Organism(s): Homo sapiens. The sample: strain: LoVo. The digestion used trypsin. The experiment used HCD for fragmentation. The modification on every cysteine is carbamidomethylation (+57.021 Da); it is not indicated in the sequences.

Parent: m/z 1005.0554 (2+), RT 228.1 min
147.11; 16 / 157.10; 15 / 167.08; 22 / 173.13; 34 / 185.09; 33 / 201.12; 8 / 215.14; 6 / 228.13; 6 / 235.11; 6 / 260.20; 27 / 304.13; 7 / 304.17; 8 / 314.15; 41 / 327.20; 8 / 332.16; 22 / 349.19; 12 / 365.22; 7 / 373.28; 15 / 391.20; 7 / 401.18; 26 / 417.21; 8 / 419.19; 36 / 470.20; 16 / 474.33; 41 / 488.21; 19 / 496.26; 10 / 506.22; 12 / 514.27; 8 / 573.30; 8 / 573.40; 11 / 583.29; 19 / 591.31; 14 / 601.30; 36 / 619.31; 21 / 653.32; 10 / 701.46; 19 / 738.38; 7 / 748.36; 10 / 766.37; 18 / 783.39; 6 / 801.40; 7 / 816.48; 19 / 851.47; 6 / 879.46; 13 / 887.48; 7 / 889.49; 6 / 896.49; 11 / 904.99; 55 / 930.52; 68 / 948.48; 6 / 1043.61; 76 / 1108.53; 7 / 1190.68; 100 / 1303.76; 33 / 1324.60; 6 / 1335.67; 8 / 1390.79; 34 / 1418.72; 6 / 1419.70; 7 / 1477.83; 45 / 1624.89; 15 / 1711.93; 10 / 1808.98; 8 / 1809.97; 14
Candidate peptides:
#1 SIPSFSSLFLNDQVTLLK (99%)
Elemental formula: C93H149N21O28
Error: +4.1 ppm
Bond coverage: 16 of 17
From protein: Peroxisome proliferator-activated receptor delta (PPARD, Q03181)
Position in protein: 266-283
Organism: Homo sapiens
Order not shown by the fragments: S1-I2
Explained peaks:
147.11; 16 = y1 / 157.10; 15 = int. PS-CO / 167.08; 22 = int. PS-H2O / 173.13; 34 = a2 / 185.09; 33 = int. PS / 201.12; 8 = b2 / 215.14; 6 = int. TL / 228.13; 6 = int. LN / 235.11; 6 = int. SF / 260.20; 27 = y2 / 304.13; 7 = n/a / 304.17; 8 = n/a / 314.15; 41 = int. PSF-H2O / 327.20; 8 = n/a / 332.16; 22 = int. PSF / 349.19; 12 = n/a / 365.22; 7 = n/a / 373.28; 15 = y3 / 391.20; 7 = n/a / 401.18; 26 = n/a / 417.21; 8 = n/a / 419.19; 36 = int. PSFS / 470.20; 16 = n/a / 474.33; 41 = y4 / 488.21; 19 = n/a / 496.26; 10 = n/a / 506.22; 12 = int. PSFSS / 514.27; 8 = b5-H2O / 573.30; 8 = n/a / 573.40; 11 = y5 / 583.29; 19 = n/a / 591.31; 14 = a6 / 601.30; 36 = b6-H2O / 619.31; 21 = b6 / 653.32; 10 = n/a / 701.46; 19 = y6 / 738.38; 7 = n/a / 748.36; 10 = n/a / 766.37; 18 = n/a / 783.39; 6 = n/a / 801.40; 7 = n/a / 816.48; 19 = y7 / 851.47; 6 = n/a / 879.46; 13 = n/a / 887.48; 7 = n/a / 889.49; 6 = n/a / 896.49; 11 = y16-NH3 2+ / 904.99; 55 = y16 2+ / 930.52; 68 = y8 / 948.48; 6 = b9-H2O / 1043.61; 76 = y9 / 1108.53; 7 = n/a / 1190.68; 100 = y10 / 1303.76; 33 = y11 / 1324.60; 6 = n/a / 1335.67; 8 = n/a / 1390.79; 34 = y12 / 1418.72; 6 = n/a / 1419.70; 7 = n/a / 1477.83; 45 = y13 / 1624.89; 15 = y14 / 1711.93; 10 = y15 / 1808.98; 8 = y16 / 1809.97; 14 = n/a